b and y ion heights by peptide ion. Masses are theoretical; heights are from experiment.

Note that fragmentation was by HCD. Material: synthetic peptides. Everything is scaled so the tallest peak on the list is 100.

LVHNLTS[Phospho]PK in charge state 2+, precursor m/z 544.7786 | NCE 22
147.113 2 y1
213.160 8 b2
244.166 13 y2
350.219 11 b3
411.164 4 y3
438.702 100 y7²⁺
464.262 2 b4
488.237 11 y8²⁺
512.212 4 y4
577.346 3 b5
625.296 4 y5
678.393 4 b6
739.339 14 y6
845.392 1 b7
876.398 20 y7

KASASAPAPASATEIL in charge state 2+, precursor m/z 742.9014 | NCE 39
132.102 8 y1
200.139 4 b2
245.186 17 y2
287.171 3 b3
342.687 6 b8²⁺
358.208 7 b4
391.214 23 b9²⁺
426.732 9 b10²⁺
445.241 7 b5
470.248 7 b11²⁺
516.278 28 b6
613.330 6 b7
684.367 100 b8
781.420 2 b9
852.457 21 b10
939.489 7 b11
1010.527 4 b12
1111.574 1 b13
1240.617 4 b14

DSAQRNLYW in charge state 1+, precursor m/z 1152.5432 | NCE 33
203.066 2 b2
205.097 2 y1
274.103 2 b3
368.160 5 y2
402.162 7 b4
558.263 22 b5
672.306 11 b6
785.390 8 b7
879.447 2 y6
948.453 17 b8
950.484 3 y7
1037.516 100 y8

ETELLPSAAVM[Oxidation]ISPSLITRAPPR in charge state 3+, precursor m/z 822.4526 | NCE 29
231.098 3 b2
360.140 11 b3
473.224 11 b4
586.308 4 b5
597.851 1 y11²⁺
727.911 3 y13²⁺
777.445 3 y14²⁺
812.964 3 y15²⁺
848.482 2 y16²⁺
891.998 3 y17²⁺
940.525 100 y18²⁺
997.067 9 y19²⁺
1053.609 3 y20²⁺
1118.130 2 y21²⁺

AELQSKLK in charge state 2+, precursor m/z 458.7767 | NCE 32
147.113 16 y1
201.087 86 b2
260.197 18 y2
314.171 9 b3
329.182 7 b6²⁺
358.737 29 y6²⁺
388.292 9 y3
423.258 7 y7²⁺
475.324 49 y4
603.382 51 y5
716.466 100 y6
770.441 7 b7
845.509 12 y7

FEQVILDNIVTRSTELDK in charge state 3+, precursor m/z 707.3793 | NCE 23
147.113 2 y1
277.118 38 b2
375.224 2 y3
405.177 41 b3
504.245 25 b4
524.785 3 y9²⁺
617.329 11 b5
638.349 11 y11²⁺
692.346 2 y6
695.862 36 y12²⁺
730.413 5 b6
752.404 71 y13²⁺
808.936 100 b14²⁺
858.481 61 y15²⁺
922.510 69 y16²⁺
987.031 7 y17²⁺
987.513 7 b17²⁺

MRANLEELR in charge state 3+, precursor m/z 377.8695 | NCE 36
175.119 63 y1
237.118 2 b4²⁺
288.149 18 b2
288.203 70 y2
359.186 11 b3
417.246 54 y3
473.229 100 b4
546.288 31 y4
586.313 12 b5
659.372 3 y5
715.356 2 b6

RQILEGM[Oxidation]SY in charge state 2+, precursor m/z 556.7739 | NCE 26
182.081 49 y1
269.113 78 y2
285.167 7 b2
320.692 3 b5²⁺
349.203 14 b6²⁺
398.251 26 b3
416.149 4 y3
422.721 15 b7²⁺
466.237 10 b8²⁺
473.170 7 y4
511.335 47 b4
602.213 4 y5
640.378 70 b5
697.399 53 b6
715.297 7 y6
844.435 100 b7
931.467 47 b8

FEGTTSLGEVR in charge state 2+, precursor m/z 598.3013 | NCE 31
175.119 20 y1
274.187 9 y2
277.118 37 b2
334.140 12 b3
435.187 2 b4
460.251 29 y4
573.336 17 y5
660.367 34 y6
761.415 41 y7
862.463 11 y8
919.484 100 y9
1048.527 14 y10

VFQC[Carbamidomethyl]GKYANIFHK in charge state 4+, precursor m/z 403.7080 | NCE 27
147.113 14 y1
247.144 9 b2
272.666 4 y4²⁺
284.172 24 y2
329.687 2 y5²⁺
359.866 1 y9³⁺
365.206 1 y6²⁺
375.203 3 b3
431.240 37 y3
446.737 4 y7²⁺
455.896 8 y11³⁺
477.729 2 b8²⁺
504.919 24 y12³⁺
510.785 4 y8²⁺
539.296 19 y9²⁺
544.324 16 y4
592.255 2 b5
619.311 100 y10²⁺
658.367 18 y5
683.340 12 y11²⁺
720.350 2 b6
729.404 15 y6
883.413 2 b7
892.468 19 y7
954.450 8 b8
1077.584 2 y9

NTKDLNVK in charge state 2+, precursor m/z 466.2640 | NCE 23
147.113 46 y1
216.098 47 b2
246.181 13 y2
343.677 3 b6²⁺
344.193 6 b3
358.719 42 y6²⁺
360.224 7 y3
409.243 100 y7²⁺
459.220 30 b4
473.308 40 y4
572.304 5 b5
588.335 71 y5
686.347 18 b6
716.430 99 y6
785.415 31 b7
817.478 11 y7

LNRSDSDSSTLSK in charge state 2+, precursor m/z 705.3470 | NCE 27
234.145 100 y2
622.341 50 y6
788.353 50 b7
1176.549 100 b11